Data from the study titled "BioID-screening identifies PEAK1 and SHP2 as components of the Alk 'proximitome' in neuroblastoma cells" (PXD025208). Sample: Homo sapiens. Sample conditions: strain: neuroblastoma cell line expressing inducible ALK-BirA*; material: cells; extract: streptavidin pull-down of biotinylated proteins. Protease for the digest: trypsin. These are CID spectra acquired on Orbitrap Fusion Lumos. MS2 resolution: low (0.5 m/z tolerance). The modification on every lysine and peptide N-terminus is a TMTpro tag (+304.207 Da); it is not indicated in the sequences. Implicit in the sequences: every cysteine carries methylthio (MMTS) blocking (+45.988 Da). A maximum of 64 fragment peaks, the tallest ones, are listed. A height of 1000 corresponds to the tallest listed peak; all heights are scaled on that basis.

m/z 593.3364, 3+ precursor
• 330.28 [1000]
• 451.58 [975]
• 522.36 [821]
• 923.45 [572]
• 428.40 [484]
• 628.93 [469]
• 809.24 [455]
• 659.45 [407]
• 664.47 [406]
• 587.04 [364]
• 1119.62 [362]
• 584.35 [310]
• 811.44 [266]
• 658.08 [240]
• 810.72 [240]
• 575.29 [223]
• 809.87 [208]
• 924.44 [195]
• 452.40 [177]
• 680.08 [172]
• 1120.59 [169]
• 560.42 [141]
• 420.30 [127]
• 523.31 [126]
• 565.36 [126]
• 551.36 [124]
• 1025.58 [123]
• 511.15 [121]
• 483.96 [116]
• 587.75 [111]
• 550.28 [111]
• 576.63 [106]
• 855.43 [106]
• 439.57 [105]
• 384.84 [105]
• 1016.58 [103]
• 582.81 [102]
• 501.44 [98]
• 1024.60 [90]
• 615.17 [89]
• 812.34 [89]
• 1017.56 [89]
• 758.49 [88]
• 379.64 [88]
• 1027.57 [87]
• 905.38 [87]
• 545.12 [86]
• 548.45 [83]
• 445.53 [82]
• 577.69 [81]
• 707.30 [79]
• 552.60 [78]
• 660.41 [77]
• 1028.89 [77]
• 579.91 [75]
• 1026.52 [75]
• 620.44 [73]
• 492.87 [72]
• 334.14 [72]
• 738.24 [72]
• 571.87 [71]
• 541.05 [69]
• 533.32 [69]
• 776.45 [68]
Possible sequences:
- DLSSSEPVHAK - near certain, 99%
PTMs: only the fixed ones
Formula: C65[13C]14H130N16[15N]4O25
Calculated monoisotopic mass: 1776.9867 Da
Precursor error: +0.4 ppm
Intensity explained: 51%
Protein match: Nucleolar complex protein 3 homolog (NOC3L, Q8WTT2)
Observed mass: 1776.987 Da
Fragment ions: 330.28 y3^2+; 522.36 y2; 923.45 b6; 428.40 y5^2+; 628.93 b9^2+; 659.45 y3; 664.47 b10^2+; 1119.62 b8; 924.44 b6 iso1; 680.08 y10^2+; 1120.59 b8 iso1; 560.42 b8^2+; 420.30 b1; 523.31 y2 iso1; 551.36 b8-H2O^2+; 483.96 y6-H2O^2+; 855.43 y5; 758.49 y4; 707.30 b4; 660.41 y3 iso1; 579.91 y8^2+; 620.44 b3; 492.87 y6^2+; 533.32 b2; 776.45 b5-H2O